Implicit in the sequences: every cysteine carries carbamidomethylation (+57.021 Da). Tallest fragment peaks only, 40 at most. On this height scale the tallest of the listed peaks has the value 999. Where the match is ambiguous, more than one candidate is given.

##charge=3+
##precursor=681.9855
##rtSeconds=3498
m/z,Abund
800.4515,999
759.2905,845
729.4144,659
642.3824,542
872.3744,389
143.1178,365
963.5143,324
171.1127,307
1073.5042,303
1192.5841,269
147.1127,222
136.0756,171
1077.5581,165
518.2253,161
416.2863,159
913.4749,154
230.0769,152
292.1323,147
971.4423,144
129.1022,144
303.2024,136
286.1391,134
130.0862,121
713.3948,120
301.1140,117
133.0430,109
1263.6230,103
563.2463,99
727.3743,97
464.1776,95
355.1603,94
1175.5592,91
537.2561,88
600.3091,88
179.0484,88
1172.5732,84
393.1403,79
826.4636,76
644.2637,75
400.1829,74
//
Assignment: REDDGADIVCSVNHESLK (90%)
Mods: only the fixed ones
Calculated monoisotopic mass: 2042.9327 Da
Precursor error: +0.9 ppm
Intensity explained: 32%
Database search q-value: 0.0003
Protein's organism: Bos taurus
Specificity: one end was not made by the enzyme
Stretches of unproven order: R1-A6, S11-V12, N13-L17
Annotation:
147.1127,y1
727.3743,y6
913.4749,y8
1073.5042,y9
537.2561,y9^2
1172.5732,y10
644.2637,b6
759.2905,b7
872.3744,b8
971.4423,b9
129.1022,y1-18
130.0862,y1-17
133.0430,immonium C(cam)

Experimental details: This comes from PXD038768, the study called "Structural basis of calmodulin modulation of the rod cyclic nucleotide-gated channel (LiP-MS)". Sample from Bos taurus. Conditions of this sample: material: rod outer segment membranes. Digestion enzyme: trypsin. Fragmentation by HCD; spectra measured on Orbitrap Exploris 480.